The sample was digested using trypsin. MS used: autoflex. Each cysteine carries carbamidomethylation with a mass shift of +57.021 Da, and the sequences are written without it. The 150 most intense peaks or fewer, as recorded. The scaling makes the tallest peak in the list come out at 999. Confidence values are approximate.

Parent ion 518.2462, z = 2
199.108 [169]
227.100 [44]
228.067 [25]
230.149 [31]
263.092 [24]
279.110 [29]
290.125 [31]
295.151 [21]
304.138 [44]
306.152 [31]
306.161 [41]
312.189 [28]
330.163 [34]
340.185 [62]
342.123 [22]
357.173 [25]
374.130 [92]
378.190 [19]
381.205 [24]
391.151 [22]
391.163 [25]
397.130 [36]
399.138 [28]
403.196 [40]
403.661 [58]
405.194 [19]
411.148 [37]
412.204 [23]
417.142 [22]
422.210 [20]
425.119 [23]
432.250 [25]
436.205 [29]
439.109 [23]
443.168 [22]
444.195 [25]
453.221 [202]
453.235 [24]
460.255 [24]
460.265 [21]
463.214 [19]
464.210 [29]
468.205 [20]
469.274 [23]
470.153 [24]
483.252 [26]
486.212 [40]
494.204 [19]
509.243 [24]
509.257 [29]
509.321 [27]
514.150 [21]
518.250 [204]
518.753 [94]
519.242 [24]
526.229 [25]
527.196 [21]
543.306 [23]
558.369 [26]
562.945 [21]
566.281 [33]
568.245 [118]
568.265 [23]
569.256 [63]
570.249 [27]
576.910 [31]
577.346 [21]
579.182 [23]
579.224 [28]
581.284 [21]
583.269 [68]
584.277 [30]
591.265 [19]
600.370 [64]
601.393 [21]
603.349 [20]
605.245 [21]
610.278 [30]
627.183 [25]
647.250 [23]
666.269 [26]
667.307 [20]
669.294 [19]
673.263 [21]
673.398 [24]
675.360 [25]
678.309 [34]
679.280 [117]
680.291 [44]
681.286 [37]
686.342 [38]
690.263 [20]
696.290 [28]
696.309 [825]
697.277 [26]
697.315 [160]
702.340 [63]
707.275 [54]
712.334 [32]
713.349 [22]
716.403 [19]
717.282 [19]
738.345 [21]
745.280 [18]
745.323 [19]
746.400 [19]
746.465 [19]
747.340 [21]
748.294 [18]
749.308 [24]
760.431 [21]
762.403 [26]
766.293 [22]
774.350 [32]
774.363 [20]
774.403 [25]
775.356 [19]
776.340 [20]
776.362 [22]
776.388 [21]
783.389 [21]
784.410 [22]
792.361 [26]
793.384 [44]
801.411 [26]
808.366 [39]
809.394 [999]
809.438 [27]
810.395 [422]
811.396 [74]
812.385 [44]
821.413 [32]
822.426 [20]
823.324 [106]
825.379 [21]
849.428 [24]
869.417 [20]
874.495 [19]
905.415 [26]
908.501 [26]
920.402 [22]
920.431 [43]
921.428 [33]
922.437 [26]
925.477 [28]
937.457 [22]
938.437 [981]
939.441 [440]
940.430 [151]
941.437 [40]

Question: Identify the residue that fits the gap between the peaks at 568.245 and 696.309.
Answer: The gap comes to 128.064. The residue that fits is glutamine (Q), residue mass 128.059.

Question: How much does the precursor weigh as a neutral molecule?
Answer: It comes to 1034.478 Da, via (m/z − 1.00728) × 2.

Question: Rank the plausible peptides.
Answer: PEIQDFMR, 99%

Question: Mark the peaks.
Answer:
- a2, 199.108
- b2, 227.100
- y2, 306.161
- a3, 312.189
- b3, 340.185
- int(IQD), 357.173
- y6^2+, 405.194
- y3-NH3, 436.205
- y3, 453.221
- precursor-H2O^2+, 509.243
- precursor^2+, 518.250
- precursor^2+ 13C, 518.753
- y4, 568.245
- b5, 583.269
- b5 13C, 584.277
- y5-H2O, 678.309
- y5-NH3, 679.280
- y5, 696.309
- y5 13C, 697.315
- b6-H2O, 712.334
- y6-NH3, 792.361
- y6, 809.394
- y6 13C, 810.395
- y6 13C2, 811.396
- y7-H2O, 920.431
- y7-H2O 13C, 921.428
- y7-H2O 13C2, 922.437
- y7, 938.437
- y7 13C, 939.441

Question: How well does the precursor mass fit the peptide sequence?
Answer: The calculated m/z equals 518.2500; accordingly, the error equals -7.4 ppm.